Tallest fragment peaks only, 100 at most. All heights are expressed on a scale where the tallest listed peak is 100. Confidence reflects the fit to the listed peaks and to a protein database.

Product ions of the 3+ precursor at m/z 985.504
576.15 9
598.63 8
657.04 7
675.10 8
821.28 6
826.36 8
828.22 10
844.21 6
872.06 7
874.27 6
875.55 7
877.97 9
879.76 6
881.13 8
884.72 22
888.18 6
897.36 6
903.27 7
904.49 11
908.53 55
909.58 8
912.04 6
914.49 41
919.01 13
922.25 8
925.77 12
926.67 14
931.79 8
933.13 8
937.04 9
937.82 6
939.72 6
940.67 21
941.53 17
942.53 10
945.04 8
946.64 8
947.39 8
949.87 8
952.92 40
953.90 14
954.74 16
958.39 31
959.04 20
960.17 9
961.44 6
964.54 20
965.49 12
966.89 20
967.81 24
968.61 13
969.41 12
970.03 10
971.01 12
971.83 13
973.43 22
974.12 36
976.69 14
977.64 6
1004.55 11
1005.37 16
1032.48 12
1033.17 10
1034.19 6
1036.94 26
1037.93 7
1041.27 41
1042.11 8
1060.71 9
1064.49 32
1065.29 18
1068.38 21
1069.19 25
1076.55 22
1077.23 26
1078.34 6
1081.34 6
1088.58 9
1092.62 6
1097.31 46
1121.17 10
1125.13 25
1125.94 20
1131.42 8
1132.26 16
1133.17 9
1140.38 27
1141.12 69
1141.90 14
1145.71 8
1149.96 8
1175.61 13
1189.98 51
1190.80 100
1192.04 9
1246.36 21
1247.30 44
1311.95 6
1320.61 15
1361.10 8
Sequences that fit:
#1 VDTM[+15.9949]IVQAISLLDDLDKELNNYIM[+15.9949]R [confident]
PTMs: oxidation on M4 and oxidation on M24; Molecular formula: C127H212N32O44S2; Explained intensity: 16%; Bonds covered: 9 of 24; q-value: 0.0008; Neutral mass: 2953.490 Da; Residues the ladder does not order: T3-I5, V6-Q7, I9-L11, D13-K17, E18-L19, N20-R25
Fragment annotation: y6 (826.36), y8 (1068.38), y13^2 (828.22), y14^2 (884.72), y17^2 (1041.27), y18^2 (1076.55), y20^2 (1189.98), y23^3 (914.49), y24^3 (952.92), b5 (576.15)

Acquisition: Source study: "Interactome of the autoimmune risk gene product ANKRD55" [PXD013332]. Source organism: Homo sapiens. Sample conditions: strain: HEK293; material: cells; genotype: overexpression of FLAG-ANKRD55 isoform 001; extract: total protein extract, FLAG immunoprecipitate; method: nanoLC-MS/MS, LTQ Orbitrap XL, DDA CID. Enzyme used for proteolysis: trypsin. Peptide fragmentation: CID. Low-resolution MS/MS; allow 0.5 m/z on fragment masses.